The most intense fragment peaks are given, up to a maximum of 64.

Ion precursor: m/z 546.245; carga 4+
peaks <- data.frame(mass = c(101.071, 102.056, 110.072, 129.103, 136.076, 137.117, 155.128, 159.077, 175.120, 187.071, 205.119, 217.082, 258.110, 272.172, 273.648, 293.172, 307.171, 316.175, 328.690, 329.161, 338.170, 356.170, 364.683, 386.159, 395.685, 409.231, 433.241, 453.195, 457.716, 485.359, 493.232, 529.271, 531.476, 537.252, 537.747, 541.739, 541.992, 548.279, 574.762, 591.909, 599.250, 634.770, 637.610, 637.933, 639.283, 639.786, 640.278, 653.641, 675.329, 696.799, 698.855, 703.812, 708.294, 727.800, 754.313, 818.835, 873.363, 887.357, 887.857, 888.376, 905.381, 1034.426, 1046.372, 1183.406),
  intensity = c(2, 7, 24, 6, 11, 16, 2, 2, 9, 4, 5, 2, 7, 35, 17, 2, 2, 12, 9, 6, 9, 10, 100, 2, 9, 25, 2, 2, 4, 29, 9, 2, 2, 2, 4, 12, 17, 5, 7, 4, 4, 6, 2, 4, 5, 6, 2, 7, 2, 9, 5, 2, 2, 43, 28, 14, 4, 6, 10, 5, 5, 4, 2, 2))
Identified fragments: 102.056 -> imm(E) | 110.072 -> imm(H) | 136.076 -> imm(Y) | 159.077 -> GE-CO internal | 175.120 -> y_1 | 187.071 -> GE internal | 205.119 -> y_3^2+ | 258.110 -> GEA internal | 272.172 -> y_2 | 273.648 -> y_4^2+ | 307.171 -> b_4^2+ | 329.161 -> b_8^3+ | 338.170 -> y_5^2+ | 356.170 -> b_5-NH3^2+ | 364.683 -> b_5^2+ | 395.685 -> y_6^2+ | 409.231 -> y_3 | 433.241 -> b_3-NH3 | 453.195 -> y_7^2+ | 457.716 -> b_7^2+ | 493.232 -> b_8^2+ | 529.271 -> y_4-NH3 | 541.739 -> precursor-H2O^4+ | 541.992 -> precursor-NH3^4+ | 574.762 -> b_9^2+ | 591.909 -> b_14^3+ | 599.250 -> y_9^2+ | 634.770 -> y_10^2+ | 637.610 -> b_15^3+ | 639.283 -> b_10^2+ | 639.786 -> b_10^2+ iso1 | 675.329 -> y_5 | 696.799 -> b_11^2+ | 727.800 -> y_12^2+ | 754.313 -> b_12^2+ | 818.835 -> b_13^2+ | 887.357 -> b_14^2+ | 887.857 -> b_14^2+ iso1 | 905.381 -> y_7 | 1034.426 -> y_8
Assignment: RRHYN[+0.9840]GEAYEDDEHHPR, 0.99
PTMs: deamidation on N5; Bonds covered: 12 of 16; Protein's organism: Homo sapiens

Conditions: Species sampled: Homo sapiens. Experimental condition: material: prostate tissue, FFPE radical prostatectomy; extract: whole cell protein extract, FASP digest; method: super-SILAC spike-in, SAX fractionation, Q Exactive. The protease here was trypsin. The fragmentation method was HCD.